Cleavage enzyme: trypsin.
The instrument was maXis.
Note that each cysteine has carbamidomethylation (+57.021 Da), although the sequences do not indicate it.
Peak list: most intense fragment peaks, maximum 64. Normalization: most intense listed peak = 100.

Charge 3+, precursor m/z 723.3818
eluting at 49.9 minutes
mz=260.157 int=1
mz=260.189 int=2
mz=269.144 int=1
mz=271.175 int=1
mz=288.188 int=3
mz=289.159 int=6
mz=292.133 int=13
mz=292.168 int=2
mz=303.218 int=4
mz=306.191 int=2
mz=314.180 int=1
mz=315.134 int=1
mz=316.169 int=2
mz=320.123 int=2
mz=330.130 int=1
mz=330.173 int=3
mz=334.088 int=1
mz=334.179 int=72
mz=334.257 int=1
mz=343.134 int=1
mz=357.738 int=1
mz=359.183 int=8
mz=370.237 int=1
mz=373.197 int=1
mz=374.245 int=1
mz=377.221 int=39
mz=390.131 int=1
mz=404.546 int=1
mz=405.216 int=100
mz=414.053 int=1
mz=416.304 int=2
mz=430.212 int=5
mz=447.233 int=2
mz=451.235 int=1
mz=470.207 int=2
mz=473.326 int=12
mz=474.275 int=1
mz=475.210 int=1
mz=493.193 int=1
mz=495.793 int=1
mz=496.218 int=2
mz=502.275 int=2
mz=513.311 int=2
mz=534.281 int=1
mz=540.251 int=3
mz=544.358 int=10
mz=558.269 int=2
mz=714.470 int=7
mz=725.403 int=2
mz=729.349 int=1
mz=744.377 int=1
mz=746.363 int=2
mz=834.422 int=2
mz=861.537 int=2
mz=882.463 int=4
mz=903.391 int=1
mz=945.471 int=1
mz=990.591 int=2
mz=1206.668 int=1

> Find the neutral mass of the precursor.
With 1.00728 as the proton mass, (m/z − 1.00728) × 3 = 2167.124 Da.

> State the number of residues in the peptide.
Number of residues: 20.

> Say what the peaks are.
303.218: y2 +KR | 416.304: y3 +L | 473.326: y4 +G | 544.358: y5 +A | 714.470: y7 +GI | 357.738: y7²⁺ | 861.537: y8 +F | 990.591: y9 +E | 495.793: y9²⁺ | 1206.668: y11 +SE | 882.463: y16²⁺ | 334.179: b3 +LGY | 405.216: b4 +A | 502.275: b5 +P | 834.422: b8 +FNA | 316.169: b3-H2O | 746.363: b7-NH3 | 945.471: b9-NH3 | 377.221: a4 | 474.275: a5 | 292.133: internal GYA | 430.212: internal APFN | 558.269: internal PFNAQ

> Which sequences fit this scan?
{"LGYAPFNAQSEEFGIAGLKR": 0.99}

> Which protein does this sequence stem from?
Elongation factor 1-gamma 2 (LOC123411776, M0WF40), residues 117 to 136.

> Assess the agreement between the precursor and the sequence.
The mass error is +8.0 ppm, as the calculated m/z is 723.3760.

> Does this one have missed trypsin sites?
Count: 1. Location: after K19.

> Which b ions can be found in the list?
b3, b4, b5 and b8.